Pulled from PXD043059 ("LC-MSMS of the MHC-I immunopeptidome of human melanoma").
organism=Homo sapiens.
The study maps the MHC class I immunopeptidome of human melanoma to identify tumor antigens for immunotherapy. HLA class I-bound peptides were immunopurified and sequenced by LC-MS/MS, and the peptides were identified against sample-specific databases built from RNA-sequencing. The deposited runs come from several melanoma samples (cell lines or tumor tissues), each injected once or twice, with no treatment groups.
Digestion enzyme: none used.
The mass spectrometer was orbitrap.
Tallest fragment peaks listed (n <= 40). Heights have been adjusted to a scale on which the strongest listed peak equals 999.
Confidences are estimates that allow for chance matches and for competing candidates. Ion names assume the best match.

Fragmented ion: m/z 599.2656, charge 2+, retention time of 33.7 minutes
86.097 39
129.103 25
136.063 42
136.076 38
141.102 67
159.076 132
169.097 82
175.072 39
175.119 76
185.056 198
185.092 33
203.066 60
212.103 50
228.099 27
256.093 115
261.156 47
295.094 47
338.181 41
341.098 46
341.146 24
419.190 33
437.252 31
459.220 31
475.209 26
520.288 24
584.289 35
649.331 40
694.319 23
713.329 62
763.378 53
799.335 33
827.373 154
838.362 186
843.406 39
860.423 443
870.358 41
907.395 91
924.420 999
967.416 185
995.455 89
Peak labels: 136.076 is imm Y, 141.102 is internal AP-CO, 159.076 is internal SA, 169.097 is internal AP, 175.072 is a2, 175.119 is y1, 185.056 is b2-H2O, 203.066 is b2, 212.103 is internal PN, 256.093 is b3-H2O, 338.181 is y2, 341.146 is internal PNE, 437.252 is y3, 520.288 is y4-CH4SO, 584.289 is y4, 649.331 is y5-CH4SO, 713.329 is y5, 763.378 is y6-CH4SO, 827.373 is y6, 860.423 is y7-CH4SO, 907.395 is y7-NH3, 924.420 is y7, 995.455 is y8
Call: DSAPNEM[Oxidation]VYR
Confidence in the match: very strong
Modifications: oxidation on M7
Calculated mass: 1196.5132 Da
Error: +2.9 ppm
Share of listed intensity explained: 77%
Bond coverage: 8 of 9
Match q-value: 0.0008
From protein: Kinesin-like protein KIF2A (KIF2A, O00139)
Residues the ladder does not order: D1-S2